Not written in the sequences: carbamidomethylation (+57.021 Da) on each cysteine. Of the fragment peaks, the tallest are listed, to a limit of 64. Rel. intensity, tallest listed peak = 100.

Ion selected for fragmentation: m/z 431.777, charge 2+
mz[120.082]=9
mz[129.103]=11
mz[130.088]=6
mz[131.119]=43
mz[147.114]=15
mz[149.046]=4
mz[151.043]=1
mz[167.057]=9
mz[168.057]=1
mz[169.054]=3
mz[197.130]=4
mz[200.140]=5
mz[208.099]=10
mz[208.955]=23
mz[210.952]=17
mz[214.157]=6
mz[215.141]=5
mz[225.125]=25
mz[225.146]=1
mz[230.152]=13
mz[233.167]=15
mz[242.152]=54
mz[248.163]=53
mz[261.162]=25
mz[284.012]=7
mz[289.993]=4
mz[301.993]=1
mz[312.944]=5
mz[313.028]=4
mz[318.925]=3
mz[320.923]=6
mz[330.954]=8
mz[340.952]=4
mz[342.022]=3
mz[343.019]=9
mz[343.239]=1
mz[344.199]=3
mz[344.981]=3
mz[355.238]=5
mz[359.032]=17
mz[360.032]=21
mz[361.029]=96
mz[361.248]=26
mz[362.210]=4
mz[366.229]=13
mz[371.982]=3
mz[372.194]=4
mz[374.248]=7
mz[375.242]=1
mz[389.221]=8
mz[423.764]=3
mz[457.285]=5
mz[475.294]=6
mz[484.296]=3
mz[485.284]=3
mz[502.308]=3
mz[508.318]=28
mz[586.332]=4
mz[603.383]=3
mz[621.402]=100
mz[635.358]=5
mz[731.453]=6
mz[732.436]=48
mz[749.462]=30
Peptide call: LQLFITK
Estimated probability: 0.99
Other candidates: none in contention
PTMs: none | Elemental formula: C42H71N9O10 | Backbone bonds with an ion: 6 of 6 | Protein match: Muscle, skeletal receptor tyrosine-protein kinase (MUSK, O15146) | Species: Homo sapiens | Order not fixed by the main ion series: none
Identified fragments:
147.114 y1 +K
248.163 y2 +T
361.248 y3 +I
508.318 y4 +F
621.402 y5 +L
749.462 y6 +Q
242.152 b2 +LQ
355.238 b3 +L
502.308 b4 +F
129.103 y1-H2O
130.088 y1-NH3
230.152 y2-H2O
343.239 y3-H2O
731.453 y6-H2O
732.436 y6-NH3
366.229 y6-H2O²⁺
225.125 b2-NH3
484.296 b4-H2O
485.284 b4-NH3
214.157 a2
197.130 internal IT-H2O
215.141 internal IT
233.167 internal LF-CO
261.162 internal LF
344.199 internal FIT-H2O
362.210 internal FIT
374.248 internal LFI
389.221 internal QLF
475.294 internal LFIT
120.082 immonium F

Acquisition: Source organism: Homo sapiens. Proteins were cut into peptides with trypsin. These are HCD spectra.